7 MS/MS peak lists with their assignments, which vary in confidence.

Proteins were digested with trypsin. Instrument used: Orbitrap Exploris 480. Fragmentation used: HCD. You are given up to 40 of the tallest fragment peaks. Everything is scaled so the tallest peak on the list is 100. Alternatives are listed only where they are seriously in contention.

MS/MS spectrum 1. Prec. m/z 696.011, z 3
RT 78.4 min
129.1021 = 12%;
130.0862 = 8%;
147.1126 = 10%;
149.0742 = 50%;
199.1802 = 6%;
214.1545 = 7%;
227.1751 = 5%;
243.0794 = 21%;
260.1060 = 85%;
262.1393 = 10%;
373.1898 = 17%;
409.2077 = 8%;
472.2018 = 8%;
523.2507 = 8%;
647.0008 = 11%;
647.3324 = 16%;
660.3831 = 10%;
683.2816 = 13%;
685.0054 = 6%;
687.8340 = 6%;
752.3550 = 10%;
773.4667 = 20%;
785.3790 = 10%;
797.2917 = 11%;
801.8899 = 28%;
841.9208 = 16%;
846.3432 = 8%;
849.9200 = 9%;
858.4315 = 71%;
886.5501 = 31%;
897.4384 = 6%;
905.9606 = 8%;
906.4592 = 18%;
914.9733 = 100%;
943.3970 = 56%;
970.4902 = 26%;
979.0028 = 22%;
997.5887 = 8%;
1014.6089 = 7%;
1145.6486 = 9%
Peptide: unknown

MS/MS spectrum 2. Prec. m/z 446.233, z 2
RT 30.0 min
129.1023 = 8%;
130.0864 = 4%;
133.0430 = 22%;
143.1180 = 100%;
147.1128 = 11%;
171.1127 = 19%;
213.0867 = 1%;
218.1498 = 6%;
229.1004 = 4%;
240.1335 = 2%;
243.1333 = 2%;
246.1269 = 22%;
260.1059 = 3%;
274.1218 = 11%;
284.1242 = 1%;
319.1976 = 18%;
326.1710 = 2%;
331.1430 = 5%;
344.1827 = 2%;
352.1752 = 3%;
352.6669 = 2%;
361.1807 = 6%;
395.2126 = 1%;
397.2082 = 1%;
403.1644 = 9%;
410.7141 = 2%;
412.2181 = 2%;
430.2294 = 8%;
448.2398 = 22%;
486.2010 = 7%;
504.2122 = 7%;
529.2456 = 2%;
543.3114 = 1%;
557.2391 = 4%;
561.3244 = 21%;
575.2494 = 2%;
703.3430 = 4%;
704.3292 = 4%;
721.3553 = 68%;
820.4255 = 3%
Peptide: AVC(+57.02)IETAK
Certainty: 0.99
Peaks accounted for: a2+ = 143.12 | y6+ = 721.36 | int. C(+57.02)I-CO = 246.13 | y4+ = 448.24 | imm C(cam) = 133.04 | y5+ = 561.32 | b2+ = 171.11 | y3+ = 319.20 | int. C(+57.02)I = 274.12 | y1+ = 147.11 | int. C(+57.02)IE = 403.16 | y4-H2O+ = 430.23 | y1-H2O+ = 129.10 | int. C(+57.02)IET = 504.21 | y6++ = 361.18 | y2+ = 218.15 | b3+ = 331.14 | y1-NH3+ = 130.09 | y6-NH3+ = 704.33 | y6-H2O+ = 703.34 | y7+ = 820.43 | int. VC(+57.02) = 260.11 | y6-H2O++ = 352.18 | y6-NH3++ = 352.67 | int. IE = 243.13 | int. IET = 344.18 | int. IET-H2O = 326.17 | y7++ = 410.71 | y5-H2O+ = 543.31

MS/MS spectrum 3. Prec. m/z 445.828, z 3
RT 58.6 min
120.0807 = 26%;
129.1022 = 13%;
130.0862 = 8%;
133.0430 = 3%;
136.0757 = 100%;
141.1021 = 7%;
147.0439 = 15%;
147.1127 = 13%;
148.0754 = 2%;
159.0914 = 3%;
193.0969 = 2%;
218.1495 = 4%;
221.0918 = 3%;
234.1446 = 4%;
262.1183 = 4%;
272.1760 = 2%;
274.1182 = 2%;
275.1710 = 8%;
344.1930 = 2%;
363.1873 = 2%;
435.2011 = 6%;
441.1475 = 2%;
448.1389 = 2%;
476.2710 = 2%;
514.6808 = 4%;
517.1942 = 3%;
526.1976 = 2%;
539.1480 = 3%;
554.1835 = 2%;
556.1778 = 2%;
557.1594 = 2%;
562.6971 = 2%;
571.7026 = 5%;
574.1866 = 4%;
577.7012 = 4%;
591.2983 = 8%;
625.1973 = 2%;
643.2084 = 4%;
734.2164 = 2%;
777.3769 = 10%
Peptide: YGSFFC(+57.02)DC(+57.02)GAK plus an aluminium ion in place of three protons (+23.958 Da), site not determined
Certainty: 0.90
Peaks accounted for: imm Y = 136.08 | imm F = 120.08 | y1-H2O+ = 129.10 | y1+ = 147.11 | y1-NH3+ = 130.09 | y3+ = 275.17 | y4+ = 435.20 | y10-H2O++ = 577.70 | y2+ = 218.15 | y8++ = 514.68 | y5+ = 574.19 | b2+ = 221.09 | imm C(cam) = 133.04 | a2+ = 193.10 | y5-H2O+ = 556.18 | y6+ = 734.22 | y5-NH3+ = 557.16 | y7++ = 441.15

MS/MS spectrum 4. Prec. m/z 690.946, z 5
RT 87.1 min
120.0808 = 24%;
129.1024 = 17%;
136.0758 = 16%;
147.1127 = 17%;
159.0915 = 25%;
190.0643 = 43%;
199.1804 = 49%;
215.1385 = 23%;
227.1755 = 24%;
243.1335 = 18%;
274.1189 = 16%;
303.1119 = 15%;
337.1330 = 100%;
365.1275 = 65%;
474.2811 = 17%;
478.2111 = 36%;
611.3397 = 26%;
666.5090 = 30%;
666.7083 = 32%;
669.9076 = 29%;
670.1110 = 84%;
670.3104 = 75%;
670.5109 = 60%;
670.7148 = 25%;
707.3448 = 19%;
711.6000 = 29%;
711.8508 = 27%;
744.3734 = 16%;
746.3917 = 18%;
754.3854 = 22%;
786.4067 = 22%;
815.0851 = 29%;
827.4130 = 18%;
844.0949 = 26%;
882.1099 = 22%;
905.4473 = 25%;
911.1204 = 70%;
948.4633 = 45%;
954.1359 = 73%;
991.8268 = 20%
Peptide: (+57.02)-C(+57.02)FLLESNSSSVRWQAHC(+57.02)LTLHIYRNSSK
Certainty: 0.35
Peaks accounted for: a2+ = 337.13 | y23+++ = 911.12 | b2+ = 365.13 | int. LL-CO = 199.18 | a1+ = 190.06 | b3+ = 478.21 | y20+++ = 815.09 | y21+++ = 844.09 | imm W = 159.09 | imm F = 120.08 | int. LL = 227.18 | int. LT = 215.14 | y22+++ = 882.11 | y6+ = 754.39 | y25+++ = 991.83 | y12++ = 746.39 | int. LE = 243.13 | y1-H2O+ = 129.10 | y1+ = 147.11 | imm Y = 136.08

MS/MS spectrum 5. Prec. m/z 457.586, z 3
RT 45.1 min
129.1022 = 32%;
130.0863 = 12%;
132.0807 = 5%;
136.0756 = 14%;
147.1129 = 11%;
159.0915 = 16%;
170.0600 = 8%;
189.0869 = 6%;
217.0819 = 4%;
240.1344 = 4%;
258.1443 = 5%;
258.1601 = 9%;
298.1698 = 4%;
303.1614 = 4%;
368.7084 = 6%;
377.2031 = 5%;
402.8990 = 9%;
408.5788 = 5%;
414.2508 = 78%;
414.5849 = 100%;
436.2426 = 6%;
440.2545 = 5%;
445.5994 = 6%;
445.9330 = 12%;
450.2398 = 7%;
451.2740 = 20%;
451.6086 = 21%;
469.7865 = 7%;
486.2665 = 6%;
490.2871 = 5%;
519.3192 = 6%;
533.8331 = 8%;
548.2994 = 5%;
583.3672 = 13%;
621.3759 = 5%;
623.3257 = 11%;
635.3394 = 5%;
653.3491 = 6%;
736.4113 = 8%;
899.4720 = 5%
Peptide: SELRHLYLT(-18.01)EK
Certainty: 0.50
Could also be: SELRHLYLTE(-18.01)K, 0.10
Peaks accounted for for the first candidate: y1-H2O+ = 129.10 | imm Y = 136.08 | y1-NH3+ = 130.09 | b5+ = 623.33 | y1+ = 147.11 | b6+ = 736.41 | b7++ = 450.24 | b4+ = 486.27 | a2+ = 189.09 | b6++ = 368.71 | y2-H2O+ = 258.14 | b7+ = 899.47 | b9++ = 548.30 | y5+ = 635.34 | b5-H2O++ = 303.16 | b2+ = 217.08

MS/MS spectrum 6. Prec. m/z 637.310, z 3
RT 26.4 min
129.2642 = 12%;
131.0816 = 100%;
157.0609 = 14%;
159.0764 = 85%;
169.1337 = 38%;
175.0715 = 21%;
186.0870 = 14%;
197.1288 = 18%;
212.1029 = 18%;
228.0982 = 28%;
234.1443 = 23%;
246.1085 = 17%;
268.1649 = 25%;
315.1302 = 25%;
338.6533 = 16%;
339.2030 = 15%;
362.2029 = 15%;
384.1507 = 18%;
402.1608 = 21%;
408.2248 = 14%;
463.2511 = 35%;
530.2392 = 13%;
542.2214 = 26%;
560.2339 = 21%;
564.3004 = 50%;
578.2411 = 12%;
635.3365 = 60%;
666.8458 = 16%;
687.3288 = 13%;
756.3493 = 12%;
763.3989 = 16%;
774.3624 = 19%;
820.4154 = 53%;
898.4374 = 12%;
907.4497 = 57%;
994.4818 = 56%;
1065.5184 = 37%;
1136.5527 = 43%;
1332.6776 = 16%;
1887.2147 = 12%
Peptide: SASSSSAPVAASSGQATTQSK
Certainty: 0.99
Peaks accounted for: a2+ = 131.08 | b2+ = 159.08 | y6+ = 635.34 | y9+ = 907.45 | y10+ = 994.48 | y8+ = 820.42 | y5+ = 564.30 | y12+ = 1136.55 | int. PV-CO = 169.13 | y11+ = 1065.52 | y4+ = 463.25 | b3-H2O+ = 228.10 | b4-H2O+ = 315.13 | int. APV = 268.16 | y2+ = 234.14 | b5-H2O+ = 402.16 | int. SS = 175.07 | b7-H2O+ = 560.23 | b9+ = 774.36 | int. PV = 197.13 | b3+ = 246.11 | y7+ = 763.40 | y14+ = 1332.68 | y14++ = 666.85 | int. APVA = 339.20 | y3+ = 362.20 | int. GQ = 186.09 | int. SS-H2O = 157.06 | b9-H2O+ = 756.35 | b7+ = 578.24

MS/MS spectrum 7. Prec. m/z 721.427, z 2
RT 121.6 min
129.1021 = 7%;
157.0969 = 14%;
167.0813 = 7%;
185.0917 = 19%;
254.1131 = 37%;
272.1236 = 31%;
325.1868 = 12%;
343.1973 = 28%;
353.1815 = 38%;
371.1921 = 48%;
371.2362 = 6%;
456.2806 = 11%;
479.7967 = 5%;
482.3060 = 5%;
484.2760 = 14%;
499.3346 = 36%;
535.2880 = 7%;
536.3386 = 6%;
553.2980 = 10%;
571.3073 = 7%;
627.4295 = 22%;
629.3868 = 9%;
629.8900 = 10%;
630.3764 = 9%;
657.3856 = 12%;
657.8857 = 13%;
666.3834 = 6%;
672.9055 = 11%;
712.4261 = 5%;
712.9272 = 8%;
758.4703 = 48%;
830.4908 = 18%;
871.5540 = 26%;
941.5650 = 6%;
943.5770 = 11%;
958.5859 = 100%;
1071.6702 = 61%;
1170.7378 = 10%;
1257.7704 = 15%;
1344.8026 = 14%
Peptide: PSSVISIMKPVRK
Certainty: 0.90
Peaks accounted for: y8+ = 958.59 | y9+ = 1071.67 | y6+ = 758.47 | b4+ = 371.19 | b4-H2O+ = 353.18 | b3-H2O+ = 254.11 | y4+ = 499.33 | b3+ = 272.12 | a4+ = 343.20 | y7+ = 871.55 | y5+ = 627.43 | b2+ = 185.09 | y11+ = 1257.77 | b5+ = 484.28 | y12+ = 1344.80 | a2+ = 157.10 | y12++ = 672.91 | a5+ = 456.28 | y10+ = 1170.74 | y11++ M+1 = 629.89 | b6-H2O+ = 553.30 | y11++ = 629.39 | p-H2O++ M+1 = 712.93 | b2-H2O+ = 167.08 | b6+ = 571.31 | y1-H2O+ = 129.10 | y9++ = 536.34 | b7-H2O+ = 666.38 | y8-NH3+ = 941.57 | y8++ = 479.80 | p-H2O++ = 712.43 | y4-NH3+ = 482.31